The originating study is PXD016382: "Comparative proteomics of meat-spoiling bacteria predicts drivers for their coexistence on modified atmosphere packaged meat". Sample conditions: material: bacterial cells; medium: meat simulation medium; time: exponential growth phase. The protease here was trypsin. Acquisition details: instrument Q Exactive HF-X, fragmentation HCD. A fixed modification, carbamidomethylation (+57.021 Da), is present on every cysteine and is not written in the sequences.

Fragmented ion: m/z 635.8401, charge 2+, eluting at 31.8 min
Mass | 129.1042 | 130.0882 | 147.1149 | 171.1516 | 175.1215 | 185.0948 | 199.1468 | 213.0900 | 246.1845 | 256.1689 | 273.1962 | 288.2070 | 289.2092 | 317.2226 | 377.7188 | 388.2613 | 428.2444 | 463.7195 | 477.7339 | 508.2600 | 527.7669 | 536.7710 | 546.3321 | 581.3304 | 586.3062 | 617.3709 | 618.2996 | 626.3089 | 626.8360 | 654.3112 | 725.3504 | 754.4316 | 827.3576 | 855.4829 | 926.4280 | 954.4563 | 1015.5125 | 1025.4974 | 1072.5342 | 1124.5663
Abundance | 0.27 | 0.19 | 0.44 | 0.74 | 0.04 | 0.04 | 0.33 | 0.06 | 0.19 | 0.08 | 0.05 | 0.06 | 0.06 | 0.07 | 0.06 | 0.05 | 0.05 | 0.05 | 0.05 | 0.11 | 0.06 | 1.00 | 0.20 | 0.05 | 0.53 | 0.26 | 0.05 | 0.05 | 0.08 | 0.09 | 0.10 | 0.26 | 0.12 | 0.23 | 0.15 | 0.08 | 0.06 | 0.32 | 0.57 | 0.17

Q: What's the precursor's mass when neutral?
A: 1269.666 Da [(m/z − 1.00728) × 2].

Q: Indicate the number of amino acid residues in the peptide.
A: 13 residues in total.

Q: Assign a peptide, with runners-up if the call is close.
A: VVGCTHAGTAAVK (secure)

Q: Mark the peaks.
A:
y1	147.11
y2	246.18
y3	317.22
y4	388.26
y6	546.33
y7	617.37
y8	754.43
y8^2+	377.72
y9	855.48
y9^2+	428.24
y10	1015.51
y10^2+	508.26
y11	1072.53
y11^2+	536.77
y12^2+	586.31
b2	199.15
b3	256.17
b6	654.31
b7	725.35
b10	954.46
b10^2+	477.73
b11	1025.50
b12	1124.57
y1-H2O	129.10
y1-NH3	130.09
y11-H2O^2+	527.77
a2	171.15
prec-H2O^2+	626.84